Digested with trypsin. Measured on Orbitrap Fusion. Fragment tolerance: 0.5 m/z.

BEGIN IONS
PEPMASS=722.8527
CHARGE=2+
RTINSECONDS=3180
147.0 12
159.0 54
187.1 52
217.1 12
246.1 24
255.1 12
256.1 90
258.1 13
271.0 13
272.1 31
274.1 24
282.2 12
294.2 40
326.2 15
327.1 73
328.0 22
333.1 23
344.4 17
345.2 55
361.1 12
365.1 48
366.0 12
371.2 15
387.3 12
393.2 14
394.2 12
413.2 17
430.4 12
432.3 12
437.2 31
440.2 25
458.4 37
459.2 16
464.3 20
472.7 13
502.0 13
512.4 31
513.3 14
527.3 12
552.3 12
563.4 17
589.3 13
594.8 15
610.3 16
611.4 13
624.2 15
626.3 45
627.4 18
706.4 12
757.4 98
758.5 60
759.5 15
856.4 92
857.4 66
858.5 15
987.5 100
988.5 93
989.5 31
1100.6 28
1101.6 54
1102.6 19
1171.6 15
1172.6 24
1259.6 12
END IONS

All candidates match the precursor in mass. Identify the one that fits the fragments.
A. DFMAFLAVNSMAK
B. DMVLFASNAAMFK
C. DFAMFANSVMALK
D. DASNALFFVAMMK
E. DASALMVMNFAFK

Candidate E. b and y ions matched in the spectrum: 3 for A, 3 for B, 1 for C, 6 for D and 15 for E.

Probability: 99%
Fragment ions: 147.0 = y1; 294.2 = y2; 365.1 = y3; 512.4 = y4; 626.3 = y5; 757.4 = y6; 856.4 = y7; 987.5 = y8; 1100.6 = y9; 1171.6 = y10; 187.1 = b2; 274.1 = b3; 345.2 = b4; 458.4 = b5; 589.3 = b6; 256.1 = b3-H2O; 327.1 = b4-H2O; 440.2 = b5-H2O; 159.0 = a2; 246.1 = a3; 366.0 = y3 isotope; 459.2 = b5 isotope; 513.3 = y4 isotope; 627.4 = y5 isotope; 758.5 = y6 isotope